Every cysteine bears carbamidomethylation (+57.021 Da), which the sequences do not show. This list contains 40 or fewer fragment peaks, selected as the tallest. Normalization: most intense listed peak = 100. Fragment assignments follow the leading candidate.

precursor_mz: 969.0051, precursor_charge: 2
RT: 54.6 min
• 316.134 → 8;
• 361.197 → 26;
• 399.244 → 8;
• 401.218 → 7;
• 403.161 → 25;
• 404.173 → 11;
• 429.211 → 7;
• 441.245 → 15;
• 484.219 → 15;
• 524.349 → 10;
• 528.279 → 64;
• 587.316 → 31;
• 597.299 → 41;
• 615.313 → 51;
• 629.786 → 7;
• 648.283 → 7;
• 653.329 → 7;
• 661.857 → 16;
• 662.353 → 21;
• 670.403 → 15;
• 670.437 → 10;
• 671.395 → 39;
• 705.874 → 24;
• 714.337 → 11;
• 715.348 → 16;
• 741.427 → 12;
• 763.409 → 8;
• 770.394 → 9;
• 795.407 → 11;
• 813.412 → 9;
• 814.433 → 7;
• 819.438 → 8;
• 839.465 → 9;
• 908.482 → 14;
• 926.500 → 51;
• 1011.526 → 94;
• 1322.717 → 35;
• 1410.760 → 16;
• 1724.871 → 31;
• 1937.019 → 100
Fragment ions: y2 361.197, b3 399.244, int(WES) 403.161, int(IWE) 429.211, b4 528.279, a5 587.316, b5-H2O 597.299, b5 615.313, y11^2 661.857, y11^2 13C 662.353, y5 670.403, b7-H2O 795.407, b7 813.412, b8-H2O 908.482, b8 926.500, y8 1011.526, y11 1322.717, y14 1724.871, parent 1937.019
Possible peptides:
  VIWESPTLPEDPLVWR (0.50)
  VIWESPTLPEDPIVWR (0.50)
Mass alone cannot separate the I and L versions.
Precursor neutral mass: 1935.996 Da

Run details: Source organism: Caulobacter vibrioides NA1000. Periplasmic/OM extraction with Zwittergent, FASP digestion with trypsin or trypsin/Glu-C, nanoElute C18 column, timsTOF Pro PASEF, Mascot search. Experimental condition: strain: NA1000; medium: PYE. Proteolytic enzyme: trypsin. Data were collected on timsTOF Pro.